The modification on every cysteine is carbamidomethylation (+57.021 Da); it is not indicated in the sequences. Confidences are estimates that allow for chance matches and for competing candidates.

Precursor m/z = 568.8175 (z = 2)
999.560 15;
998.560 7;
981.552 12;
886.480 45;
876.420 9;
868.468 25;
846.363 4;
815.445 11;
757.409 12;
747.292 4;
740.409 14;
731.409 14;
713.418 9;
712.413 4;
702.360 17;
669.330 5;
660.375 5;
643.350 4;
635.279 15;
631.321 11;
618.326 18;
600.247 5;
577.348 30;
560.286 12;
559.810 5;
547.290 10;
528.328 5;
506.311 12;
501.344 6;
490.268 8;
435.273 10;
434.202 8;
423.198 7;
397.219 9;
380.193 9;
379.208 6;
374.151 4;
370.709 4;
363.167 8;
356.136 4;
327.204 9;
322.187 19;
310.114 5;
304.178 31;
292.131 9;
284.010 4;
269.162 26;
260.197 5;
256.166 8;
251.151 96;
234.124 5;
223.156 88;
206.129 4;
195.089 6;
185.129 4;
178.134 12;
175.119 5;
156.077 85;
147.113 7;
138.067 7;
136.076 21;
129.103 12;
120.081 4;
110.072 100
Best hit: HLALAAYQIH
Certainty: secure, 99%
Other candidates: -
Calculated monoisotopic mass: 1135.6138 Da
Order not fixed by the main ion series: none
Annotated peaks: imm H (110.072) | imm Y (136.076) | y1-18 (138.067) | y1 (156.077) | int(LA) (185.129) | a2 (223.156) | b2 (251.151) | int(ALA) (256.166) | y2 (269.162) | int(YQ) (292.131) | b3-18 (304.178) | b3 (322.187) | int(ALAA) (327.204) | int(AYQ) (363.167) | b7(2+) (370.709) | y3-18 (379.208) | y3-17 (380.193) | y3 (397.219) | int(AAYQ) (434.202) | b4 (435.273) | b5 (506.311) | parent-18(2+) (559.810) | y4 (560.286) | b6 (577.348) | y5 (631.321) | y6 (702.360) | a7 (712.413) | b7 (740.409) | y7 (815.445) | b8 (868.468) | y8 (886.480) | b9 (981.552) | y9 (999.560)

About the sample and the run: The sample material stems from Homo sapiens. These are HCD spectra.